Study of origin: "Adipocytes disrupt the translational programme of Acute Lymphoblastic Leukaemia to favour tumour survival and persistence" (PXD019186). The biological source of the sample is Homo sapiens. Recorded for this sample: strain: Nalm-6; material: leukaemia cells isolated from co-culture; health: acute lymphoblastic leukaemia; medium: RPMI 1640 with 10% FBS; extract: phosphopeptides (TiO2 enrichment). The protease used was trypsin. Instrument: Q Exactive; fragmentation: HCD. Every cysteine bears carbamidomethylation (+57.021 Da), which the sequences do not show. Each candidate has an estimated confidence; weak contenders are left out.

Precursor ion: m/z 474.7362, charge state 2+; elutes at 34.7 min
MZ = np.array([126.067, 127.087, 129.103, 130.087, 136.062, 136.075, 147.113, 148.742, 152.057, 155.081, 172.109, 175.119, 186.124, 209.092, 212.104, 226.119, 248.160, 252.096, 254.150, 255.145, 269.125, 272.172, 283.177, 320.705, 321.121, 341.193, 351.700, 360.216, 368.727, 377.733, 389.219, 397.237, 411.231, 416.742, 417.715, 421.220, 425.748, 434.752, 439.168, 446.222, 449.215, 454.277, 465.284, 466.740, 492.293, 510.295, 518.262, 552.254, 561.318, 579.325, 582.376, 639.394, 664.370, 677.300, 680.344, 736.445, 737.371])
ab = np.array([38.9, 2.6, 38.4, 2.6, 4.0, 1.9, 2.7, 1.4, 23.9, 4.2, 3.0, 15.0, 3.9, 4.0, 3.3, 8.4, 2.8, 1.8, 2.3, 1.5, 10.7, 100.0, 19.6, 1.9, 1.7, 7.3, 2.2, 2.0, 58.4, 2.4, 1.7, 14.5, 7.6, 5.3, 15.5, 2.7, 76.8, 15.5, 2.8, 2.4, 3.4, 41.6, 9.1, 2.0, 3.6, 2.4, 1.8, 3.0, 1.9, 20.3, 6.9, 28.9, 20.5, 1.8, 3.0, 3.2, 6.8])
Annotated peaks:
175.119  y1
272.172  y2
439.168  y3
552.254  y4
680.344  y5
737.371  y6
417.715  y7++
446.222  y8++
212.104  b3
269.125  b4
677.300  b7
255.145  y2-NH3
341.193  y3-H3PO4
454.277  y4-H3PO4
582.376  y5-H3PO4
639.394  y6-H3PO4
736.445  y7-H3PO4
368.727  y7-H3PO4++
397.237  y8-H3PO4++
492.293  b6-H2O
579.325  b7-H3PO4
425.748  prec-H3PO4++
127.087  int GP-CO
155.081  int GP
186.124  int GK
283.177  int PGK
Leading candidate: GGPGKLS[Phospho]PR - 0.99
Modified residues: phosphorylation on S7
Calculated monoisotopic mass: 947.4590 Da
Bond coverage: 8 of 8
From protein: TP53-binding protein 1 (TP53BP1, Q12888)
Protein positions: 1356-1364